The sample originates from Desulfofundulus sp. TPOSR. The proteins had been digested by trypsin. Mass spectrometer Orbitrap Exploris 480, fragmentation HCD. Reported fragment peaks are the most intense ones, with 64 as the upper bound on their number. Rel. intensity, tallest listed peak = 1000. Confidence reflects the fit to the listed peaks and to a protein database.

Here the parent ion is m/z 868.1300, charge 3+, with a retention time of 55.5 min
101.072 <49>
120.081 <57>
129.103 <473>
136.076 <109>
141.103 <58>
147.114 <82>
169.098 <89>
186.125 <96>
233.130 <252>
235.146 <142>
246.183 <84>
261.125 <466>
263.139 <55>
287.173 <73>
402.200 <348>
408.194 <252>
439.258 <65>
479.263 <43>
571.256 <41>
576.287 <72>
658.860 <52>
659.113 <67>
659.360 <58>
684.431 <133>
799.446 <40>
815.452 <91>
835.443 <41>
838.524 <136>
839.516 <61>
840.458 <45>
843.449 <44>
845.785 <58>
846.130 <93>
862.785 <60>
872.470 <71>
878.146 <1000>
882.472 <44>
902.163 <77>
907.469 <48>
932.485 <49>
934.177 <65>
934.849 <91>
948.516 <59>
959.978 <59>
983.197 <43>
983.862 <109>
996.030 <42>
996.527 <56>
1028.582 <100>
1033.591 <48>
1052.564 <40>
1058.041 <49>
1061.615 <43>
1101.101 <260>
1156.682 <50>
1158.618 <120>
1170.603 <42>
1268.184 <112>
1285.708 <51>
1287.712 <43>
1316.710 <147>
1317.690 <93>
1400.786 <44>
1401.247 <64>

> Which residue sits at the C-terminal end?
It is lysine (K).

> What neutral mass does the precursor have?
It is 2601.368 Da, since (m/z − 1.00728) × 3 gives that value.

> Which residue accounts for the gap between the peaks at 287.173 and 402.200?
Gap: 115.027 | Match: aspartate (D) | Residue mass: 115.027

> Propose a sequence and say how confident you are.
TGKDPLEVFEQAMKNVMPVLEVK
Certainty: confident, 99%

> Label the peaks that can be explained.
101.072: immonium Q | 120.081: immonium F | 129.103: y1-H2O | 147.114: y1 | 246.183: y2 | 287.173: b3 | 402.200: b4 | 439.258: int. PLEV | 684.431: y6 | 840.458: b8 | 959.978: b17(2+) | 996.030: y17(2+) | 996.527: y17(2+) M+1 | 1028.582: y9 | 1052.564: y18(2+) | 1058.041: b19(2+) | 1101.101: y19(2+) | 1156.682: y10 | 1158.618: y20(2+) | 1170.603: b21-NH3(2+) | 1287.712: y11